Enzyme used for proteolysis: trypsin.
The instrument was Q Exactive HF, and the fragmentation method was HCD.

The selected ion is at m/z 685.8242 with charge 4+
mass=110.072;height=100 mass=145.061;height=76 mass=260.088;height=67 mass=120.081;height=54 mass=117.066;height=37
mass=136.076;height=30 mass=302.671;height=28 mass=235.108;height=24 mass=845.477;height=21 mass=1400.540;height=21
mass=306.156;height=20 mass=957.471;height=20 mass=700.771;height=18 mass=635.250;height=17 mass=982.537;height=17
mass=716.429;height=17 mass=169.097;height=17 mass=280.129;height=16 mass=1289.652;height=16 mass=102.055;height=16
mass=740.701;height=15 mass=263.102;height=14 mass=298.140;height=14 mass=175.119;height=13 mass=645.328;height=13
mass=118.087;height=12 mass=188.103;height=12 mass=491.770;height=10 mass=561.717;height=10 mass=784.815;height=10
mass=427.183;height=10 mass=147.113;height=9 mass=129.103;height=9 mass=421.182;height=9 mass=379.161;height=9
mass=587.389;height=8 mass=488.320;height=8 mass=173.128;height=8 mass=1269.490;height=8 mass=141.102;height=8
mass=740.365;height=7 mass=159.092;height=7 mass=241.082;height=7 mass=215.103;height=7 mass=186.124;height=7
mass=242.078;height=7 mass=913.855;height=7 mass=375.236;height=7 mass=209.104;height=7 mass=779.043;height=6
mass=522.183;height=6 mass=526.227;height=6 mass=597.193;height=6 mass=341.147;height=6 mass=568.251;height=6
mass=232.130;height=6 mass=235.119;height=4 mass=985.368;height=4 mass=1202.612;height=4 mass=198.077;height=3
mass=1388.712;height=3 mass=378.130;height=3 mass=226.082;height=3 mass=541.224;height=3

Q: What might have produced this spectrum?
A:
  SGDFDPAHPENNAVSGYHEEVIVTR: 0.99

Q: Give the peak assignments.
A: 175.12 = y1, 375.24 = y3, 488.32 = y4, 587.39 = y5, 716.43 = y6, 845.48 = y7, 982.54 = y8, 491.77 = y8²⁺, 1202.61 = y10, 1289.65 = y11, 645.33 = y11²⁺, 1388.71 = y12, 957.47 = y17²⁺, 740.37 = y20³⁺, 145.06 = b2, 260.09 = b3, 522.18 = b5, 242.08 = b3-H2O, 117.07 = a2, 141.10 = internal PA-CO, 169.10 = internal PA, 209.10 = internal AH, 235.11 = internal DF-CO, 235.12 = internal HP, 263.10 = internal DF, 306.16 = internal PAH, 341.15 = internal PEN, 378.13 = internal DFD, 421.18 = internal DPAH, 526.23 = internal PENNA, 102.06 = E immonium, 110.07 = H immonium, 120.08 = F immonium, 136.08 = Y immonium, 740.70 = y20³⁺ isotope